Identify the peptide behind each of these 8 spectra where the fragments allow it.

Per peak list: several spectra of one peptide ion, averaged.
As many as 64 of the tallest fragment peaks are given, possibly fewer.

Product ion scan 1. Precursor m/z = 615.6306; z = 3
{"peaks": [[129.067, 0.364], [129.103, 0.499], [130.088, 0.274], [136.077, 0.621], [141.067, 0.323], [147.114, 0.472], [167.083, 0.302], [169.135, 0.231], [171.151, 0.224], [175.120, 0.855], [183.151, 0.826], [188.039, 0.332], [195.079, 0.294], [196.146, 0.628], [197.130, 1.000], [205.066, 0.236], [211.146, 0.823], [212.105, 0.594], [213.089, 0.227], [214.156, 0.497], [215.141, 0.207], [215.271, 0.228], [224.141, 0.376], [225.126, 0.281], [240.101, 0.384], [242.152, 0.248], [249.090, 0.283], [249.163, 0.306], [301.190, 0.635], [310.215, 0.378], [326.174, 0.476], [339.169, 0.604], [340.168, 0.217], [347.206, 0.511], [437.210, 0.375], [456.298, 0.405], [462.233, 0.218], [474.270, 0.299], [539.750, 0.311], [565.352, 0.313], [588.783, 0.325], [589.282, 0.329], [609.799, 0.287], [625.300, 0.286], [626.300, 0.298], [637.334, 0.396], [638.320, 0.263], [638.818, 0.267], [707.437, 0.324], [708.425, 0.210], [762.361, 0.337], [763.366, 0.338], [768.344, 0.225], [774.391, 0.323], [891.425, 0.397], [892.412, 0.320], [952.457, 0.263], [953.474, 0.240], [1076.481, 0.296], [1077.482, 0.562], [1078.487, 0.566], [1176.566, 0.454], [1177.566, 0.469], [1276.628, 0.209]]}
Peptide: [+57.0215]-QAQEILDTDHYGLER
How sure: moderate
Could also be: QAQE[+57.0215]ILDTDHYGLER (very weak); QAQEILDTD[+57.0215]HYGLER (very weak)
The site of the modification is ambiguous.
Marked peaks for the first candidate:
y1: 175.120
y4: 474.270
y5: 637.334
y6: 774.391
y10++: 609.799
b2-NH3: 240.101
b13-H2O++: 762.361
imm(Y): 136.077

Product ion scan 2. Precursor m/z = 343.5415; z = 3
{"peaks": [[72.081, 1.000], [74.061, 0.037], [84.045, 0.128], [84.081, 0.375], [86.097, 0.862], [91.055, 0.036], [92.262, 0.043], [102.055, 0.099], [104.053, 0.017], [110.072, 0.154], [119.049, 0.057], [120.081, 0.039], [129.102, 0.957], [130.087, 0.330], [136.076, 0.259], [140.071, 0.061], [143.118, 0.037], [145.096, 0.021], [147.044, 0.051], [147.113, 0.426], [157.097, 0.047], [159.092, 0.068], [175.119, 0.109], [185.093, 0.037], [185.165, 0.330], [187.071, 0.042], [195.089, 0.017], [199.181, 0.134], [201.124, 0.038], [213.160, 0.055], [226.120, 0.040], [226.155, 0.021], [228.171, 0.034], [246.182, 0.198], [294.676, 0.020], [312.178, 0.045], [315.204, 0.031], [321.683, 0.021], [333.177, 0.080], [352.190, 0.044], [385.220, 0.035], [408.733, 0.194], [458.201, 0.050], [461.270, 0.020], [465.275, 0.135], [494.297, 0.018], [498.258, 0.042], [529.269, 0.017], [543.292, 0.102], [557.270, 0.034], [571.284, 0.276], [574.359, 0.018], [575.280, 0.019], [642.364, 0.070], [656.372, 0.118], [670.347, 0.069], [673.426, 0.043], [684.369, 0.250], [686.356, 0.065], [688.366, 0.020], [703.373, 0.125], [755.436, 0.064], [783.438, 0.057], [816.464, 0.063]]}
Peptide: VLIDRGEVK
How sure: very strong
Modified residues: none
Marked peaks:
y1: 147.113
y1++: 74.061
y2: 246.182
y5++: 294.676
y6: 703.373
y6++: 352.190
y7: 816.464
y7++: 408.733
y8++: 465.275
b2: 213.160
b7: 783.438
y1-H2O: 129.102
y1-NH3: 130.087
y2-H2O: 228.171
a2: 185.165
a7: 755.436
GE internal: 187.071
IDR internal: 385.220
DRGE internal: 458.201
imm(V): 72.081
imm(E-H2O): 84.045
imm(K-NH3): 84.081
imm(L/I): 86.097
imm(E): 102.055

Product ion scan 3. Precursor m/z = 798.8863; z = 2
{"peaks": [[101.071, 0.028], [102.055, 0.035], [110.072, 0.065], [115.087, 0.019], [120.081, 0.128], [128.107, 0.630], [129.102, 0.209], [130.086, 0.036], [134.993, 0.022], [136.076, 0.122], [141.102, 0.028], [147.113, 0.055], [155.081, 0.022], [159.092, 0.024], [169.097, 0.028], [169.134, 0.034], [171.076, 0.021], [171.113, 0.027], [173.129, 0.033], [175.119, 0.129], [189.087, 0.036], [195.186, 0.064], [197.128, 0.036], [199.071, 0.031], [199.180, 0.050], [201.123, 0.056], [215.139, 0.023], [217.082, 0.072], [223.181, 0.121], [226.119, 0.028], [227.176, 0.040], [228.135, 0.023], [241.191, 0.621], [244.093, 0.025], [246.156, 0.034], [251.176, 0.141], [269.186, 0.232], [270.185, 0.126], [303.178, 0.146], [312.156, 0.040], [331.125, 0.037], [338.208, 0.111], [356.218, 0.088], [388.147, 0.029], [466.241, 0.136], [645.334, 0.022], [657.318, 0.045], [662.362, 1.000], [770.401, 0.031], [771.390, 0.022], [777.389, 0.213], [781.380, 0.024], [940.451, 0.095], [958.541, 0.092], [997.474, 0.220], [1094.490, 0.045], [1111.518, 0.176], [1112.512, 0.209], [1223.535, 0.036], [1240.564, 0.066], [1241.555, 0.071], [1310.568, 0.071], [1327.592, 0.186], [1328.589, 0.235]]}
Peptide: [+43.0058]-LLSENGYDPVYGAR
How sure: very strong
Modified residues: carbamylation on the N-terminus
Marked peaks:
y1: 175.119
y2: 246.156
y3: 303.178
y4: 466.241
y6: 662.362
y7: 777.389
y8: 940.451
y9: 997.474
y10: 1111.518
y11: 1240.564
y12: 1327.592
b6: 657.318
y6-NH3: 645.334
y10-NH3: 1094.490
y11-NH3: 1223.535
y12-NH3: 1310.568
a1: 129.102
PV-CO internal: 169.134
LS-CO internal: 173.129
SE-CO internal: 189.087
PV internal: 197.128
SE-H2O internal: 199.071
LS internal: 201.123
SE internal: 217.082
EN internal: 244.093
DPV internal: 312.156
SEN internal: 331.125
SENG internal: 388.147
imm(E): 102.055
imm(Y): 136.076
y10 isotope: 1112.512
y11 isotope: 1241.555
y12 isotope: 1328.589

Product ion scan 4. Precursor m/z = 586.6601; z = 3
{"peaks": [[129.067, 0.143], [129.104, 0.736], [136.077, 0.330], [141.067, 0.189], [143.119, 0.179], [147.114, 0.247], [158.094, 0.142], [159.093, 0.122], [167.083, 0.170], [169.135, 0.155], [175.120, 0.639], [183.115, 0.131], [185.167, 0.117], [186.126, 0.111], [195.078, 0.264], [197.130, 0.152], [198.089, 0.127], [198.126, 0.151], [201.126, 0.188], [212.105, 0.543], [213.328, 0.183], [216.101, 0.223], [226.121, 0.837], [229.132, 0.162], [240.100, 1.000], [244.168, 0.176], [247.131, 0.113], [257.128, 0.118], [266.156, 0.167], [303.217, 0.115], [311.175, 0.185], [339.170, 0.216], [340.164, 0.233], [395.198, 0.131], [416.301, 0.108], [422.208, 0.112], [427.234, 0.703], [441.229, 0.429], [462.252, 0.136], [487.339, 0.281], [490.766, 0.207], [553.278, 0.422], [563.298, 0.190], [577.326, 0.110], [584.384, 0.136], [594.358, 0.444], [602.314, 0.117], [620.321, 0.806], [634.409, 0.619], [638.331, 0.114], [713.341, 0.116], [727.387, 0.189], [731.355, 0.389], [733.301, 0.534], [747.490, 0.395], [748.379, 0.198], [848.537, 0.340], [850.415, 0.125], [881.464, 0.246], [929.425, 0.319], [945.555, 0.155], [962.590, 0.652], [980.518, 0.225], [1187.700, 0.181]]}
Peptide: [+57.0215]-QAVTNPQNTLFAIKR
How sure: very strong
Modified residues: carbamidomethylation on the N-terminus
Marked peaks:
y1: 175.120
y2: 303.217
y3: 416.301
y4: 487.339
y4++: 244.168
y5: 634.409
y6: 747.490
y7: 848.537
y8: 962.590
y10: 1187.700
y10++: 594.358
b2: 257.128
y8-NH3: 945.555
b2-NH3: 240.100
b3-NH3: 339.170
b5-H2O: 553.278
a1: 158.094
a2: 229.132
NPQ internal: 340.164

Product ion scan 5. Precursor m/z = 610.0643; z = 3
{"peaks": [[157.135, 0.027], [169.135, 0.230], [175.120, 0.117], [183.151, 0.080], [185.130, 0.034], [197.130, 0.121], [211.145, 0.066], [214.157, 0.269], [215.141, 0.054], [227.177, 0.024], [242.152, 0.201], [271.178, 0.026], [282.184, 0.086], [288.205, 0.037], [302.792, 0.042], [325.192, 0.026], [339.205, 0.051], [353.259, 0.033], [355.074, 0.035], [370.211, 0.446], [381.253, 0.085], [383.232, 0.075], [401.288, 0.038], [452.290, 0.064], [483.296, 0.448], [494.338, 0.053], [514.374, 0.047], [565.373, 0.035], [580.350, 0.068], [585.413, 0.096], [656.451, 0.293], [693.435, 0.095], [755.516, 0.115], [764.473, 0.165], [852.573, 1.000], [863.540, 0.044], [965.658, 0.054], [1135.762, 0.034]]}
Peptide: [+57.0215]-ALQLPIAVLPVAALLLR
How sure: very strong
Modified residues: carbamidomethylation on the N-terminus
Marked peaks:
y1: 175.120
y2: 288.205
y3: 401.288
y4: 514.374
y5: 585.413
y6: 656.451
y7: 755.516
y8: 852.573
y9: 965.658
y11: 1135.762
b2: 242.152
b3: 370.211
b4: 483.296
b5: 580.350
b6: 693.435
b7: 764.473
b8: 863.540
y2-NH3: 271.178
a2: 214.157
IA-CO internal: 157.135
PV-CO internal: 169.135
LP-CO internal: 183.151
IA internal: 185.130
PV internal: 197.130
LP internal: 211.145
LL internal: 227.177
PIA internal: 282.184
QLP internal: 339.205
PIAV internal: 381.253
LQLP internal: 452.290
PIAVL internal: 494.338
PVAALL internal: 565.373

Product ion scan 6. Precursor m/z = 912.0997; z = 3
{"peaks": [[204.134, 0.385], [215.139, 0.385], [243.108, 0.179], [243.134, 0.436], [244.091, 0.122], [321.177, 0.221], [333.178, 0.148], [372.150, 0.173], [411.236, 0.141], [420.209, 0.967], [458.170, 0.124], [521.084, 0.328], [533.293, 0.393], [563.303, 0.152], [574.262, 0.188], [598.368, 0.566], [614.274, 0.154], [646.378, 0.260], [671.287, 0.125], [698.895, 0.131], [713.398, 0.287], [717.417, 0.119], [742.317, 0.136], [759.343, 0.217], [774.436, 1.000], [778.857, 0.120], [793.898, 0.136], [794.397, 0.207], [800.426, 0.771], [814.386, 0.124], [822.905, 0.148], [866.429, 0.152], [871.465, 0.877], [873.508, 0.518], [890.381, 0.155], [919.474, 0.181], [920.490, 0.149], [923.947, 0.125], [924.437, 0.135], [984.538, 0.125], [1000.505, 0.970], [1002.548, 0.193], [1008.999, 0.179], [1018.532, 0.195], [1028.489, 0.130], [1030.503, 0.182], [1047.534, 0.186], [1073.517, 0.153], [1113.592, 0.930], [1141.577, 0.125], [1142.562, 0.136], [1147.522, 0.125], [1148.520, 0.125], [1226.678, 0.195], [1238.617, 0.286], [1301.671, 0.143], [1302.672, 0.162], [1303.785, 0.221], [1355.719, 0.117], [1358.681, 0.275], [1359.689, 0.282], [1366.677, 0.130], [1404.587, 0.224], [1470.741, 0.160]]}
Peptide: ATGMNVNAMLSGPMGGDQQ[+0.9840]VGALISEGK
How sure: strong
Could also be: ATGMNVNAMLSGPMGGDQ[+0.9840]QVGALISEGK (very weak)
The site of the modification is ambiguous.
Modified residues: deamidation on Q19
Marked peaks for the first candidate:
y2: 204.134
y3: 333.178
y4: 420.209
y5: 533.293
y6: 646.378
y7: 717.417
y8: 774.436
y9: 873.508
y10: 1002.548
y13: 1302.672
y14: 1359.689
y16++: 794.397
y17++: 822.905
y18++: 866.429
b6: 574.262
b8: 759.343
b9: 890.381
b12: 1147.522
y10-H2O: 984.538
y11-NH3: 1113.592
y17-NH3++: 814.386
b5-NH3: 458.170
b7-NH3: 671.287
b8-NH3: 742.317
DQ internal: 244.091
b12 isotope: 1148.520

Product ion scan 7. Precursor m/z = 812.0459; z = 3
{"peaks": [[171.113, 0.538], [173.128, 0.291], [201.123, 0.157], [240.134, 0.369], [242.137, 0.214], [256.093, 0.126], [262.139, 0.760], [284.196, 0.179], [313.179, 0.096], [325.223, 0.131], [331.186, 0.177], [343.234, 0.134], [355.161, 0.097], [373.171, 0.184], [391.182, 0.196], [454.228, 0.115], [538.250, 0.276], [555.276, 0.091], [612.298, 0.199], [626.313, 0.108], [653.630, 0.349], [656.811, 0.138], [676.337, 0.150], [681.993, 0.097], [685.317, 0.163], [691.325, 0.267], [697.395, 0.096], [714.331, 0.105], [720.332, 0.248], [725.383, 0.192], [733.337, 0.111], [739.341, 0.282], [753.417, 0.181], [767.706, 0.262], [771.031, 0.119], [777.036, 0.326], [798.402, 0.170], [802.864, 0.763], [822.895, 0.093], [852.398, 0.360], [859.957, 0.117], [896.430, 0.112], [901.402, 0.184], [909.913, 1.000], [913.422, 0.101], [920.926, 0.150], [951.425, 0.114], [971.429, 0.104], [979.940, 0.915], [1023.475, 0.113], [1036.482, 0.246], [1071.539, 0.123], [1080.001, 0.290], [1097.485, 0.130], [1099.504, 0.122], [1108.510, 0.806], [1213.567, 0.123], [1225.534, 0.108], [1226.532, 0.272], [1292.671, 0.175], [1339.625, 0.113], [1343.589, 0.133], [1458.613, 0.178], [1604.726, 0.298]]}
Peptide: IGSLGM[+57.0215]DVYENERDLFFEDK
How sure: strong
Modified residues: carbamidomethylation on M6
Marked peaks:
y2: 262.139
y3: 391.182
y4: 538.250
y5: 685.317
y6: 798.402
y7: 913.422
y10++: 656.811
y12: 1604.726
y12++: 802.864
y13++: 852.398
y14++: 909.913
b2: 171.113
y3-H2O: 373.171
y14-NH3++: 901.402
b3-H2O: 240.134
SL-CO internal: 173.128
SL internal: 201.123

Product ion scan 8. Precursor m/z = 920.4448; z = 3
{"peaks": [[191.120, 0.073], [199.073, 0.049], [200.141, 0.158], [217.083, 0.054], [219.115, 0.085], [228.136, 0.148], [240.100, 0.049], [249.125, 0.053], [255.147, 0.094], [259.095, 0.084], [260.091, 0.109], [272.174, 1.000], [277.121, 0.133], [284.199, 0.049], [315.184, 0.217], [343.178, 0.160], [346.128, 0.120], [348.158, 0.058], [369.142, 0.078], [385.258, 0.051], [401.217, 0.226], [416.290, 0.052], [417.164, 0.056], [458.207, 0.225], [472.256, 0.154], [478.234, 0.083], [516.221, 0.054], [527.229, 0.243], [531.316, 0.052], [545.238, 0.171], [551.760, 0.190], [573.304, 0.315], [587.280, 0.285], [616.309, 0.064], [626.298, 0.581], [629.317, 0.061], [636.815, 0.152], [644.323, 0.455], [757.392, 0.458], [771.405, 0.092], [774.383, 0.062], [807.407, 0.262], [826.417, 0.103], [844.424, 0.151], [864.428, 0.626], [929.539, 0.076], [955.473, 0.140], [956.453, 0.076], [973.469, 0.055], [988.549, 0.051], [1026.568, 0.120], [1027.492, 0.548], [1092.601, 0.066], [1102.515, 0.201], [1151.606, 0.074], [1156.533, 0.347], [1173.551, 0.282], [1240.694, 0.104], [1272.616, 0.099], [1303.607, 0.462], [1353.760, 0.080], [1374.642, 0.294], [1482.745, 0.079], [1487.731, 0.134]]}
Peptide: [+57.0215]-VWDSVLSEEAVLAFEYGYATAEPR
How sure: very strong
Modified residues: carbamidomethylation on the N-terminus
Marked peaks:
y2: 272.174
y3: 401.217
y4: 472.256
y5: 573.304
y7: 807.407
y8: 864.428
y9: 1027.492
y10: 1156.533
y11: 1303.607
y12: 1374.642
y13: 1487.731
b2: 343.178
b3: 458.207
b4: 545.238
b6: 757.392
b7: 844.424
b8: 973.469
b9: 1102.515
b10: 1173.551
b11: 1272.616
y2-NH3: 255.147
b4-H2O: 527.229
b5-H2O: 626.298
b7-H2O: 826.417
a2: 315.184
AF-CO internal: 191.120
SE-H2O internal: 199.073
SE internal: 217.083
AF internal: 219.115
FE-CO internal: 249.125
EE internal: 259.095
FE internal: 277.121
AVL internal: 284.199
SEE internal: 346.128
AFE internal: 348.158
SEEA internal: 417.164

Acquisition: The sample derives from Escherichia coli. Peptides were fragmented with HCD.